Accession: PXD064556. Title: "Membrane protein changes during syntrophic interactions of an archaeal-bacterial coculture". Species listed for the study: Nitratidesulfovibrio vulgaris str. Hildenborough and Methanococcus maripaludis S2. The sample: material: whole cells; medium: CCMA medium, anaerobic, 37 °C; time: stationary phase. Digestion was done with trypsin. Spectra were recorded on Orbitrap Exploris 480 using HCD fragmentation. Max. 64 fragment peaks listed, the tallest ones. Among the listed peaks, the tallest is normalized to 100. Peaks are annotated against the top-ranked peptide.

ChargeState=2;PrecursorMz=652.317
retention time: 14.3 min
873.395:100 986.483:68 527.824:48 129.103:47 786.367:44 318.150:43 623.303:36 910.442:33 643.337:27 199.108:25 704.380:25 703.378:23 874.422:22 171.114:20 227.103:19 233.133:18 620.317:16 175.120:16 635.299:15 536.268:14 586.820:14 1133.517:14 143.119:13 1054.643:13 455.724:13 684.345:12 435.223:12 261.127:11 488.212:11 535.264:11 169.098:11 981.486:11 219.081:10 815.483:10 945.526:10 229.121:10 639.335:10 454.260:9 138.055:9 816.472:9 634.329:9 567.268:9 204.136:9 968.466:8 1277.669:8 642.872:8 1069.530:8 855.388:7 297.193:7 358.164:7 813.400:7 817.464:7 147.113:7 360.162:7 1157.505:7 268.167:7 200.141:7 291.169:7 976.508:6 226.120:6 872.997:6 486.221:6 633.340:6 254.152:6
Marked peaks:
129.10: y1-H2O
143.12: a2
147.11: y1
171.11: b2
204.14: y2
254.15: b3-CH4SO
291.17: y3
318.15: b3
435.22: y5
535.26: y11-CH4SO++
536.27: y6
567.27: y11++
620.32: parent-CH4SO++
623.30: y7
786.37: y8
855.39: y9-H2O
873.40: y9
968.47: y10-H2O
986.48: y10
1133.52: y11
1157.51: b12
Leading candidate: VAM(ox)LSYSTGSSGK
Assignment confidence: 99%
Modifications: oxidation on M3
Matched intensity: 47%
Cleavages seen: 10 of 12
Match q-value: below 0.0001
Order not shown by the fragments: V1-A2, G9-S10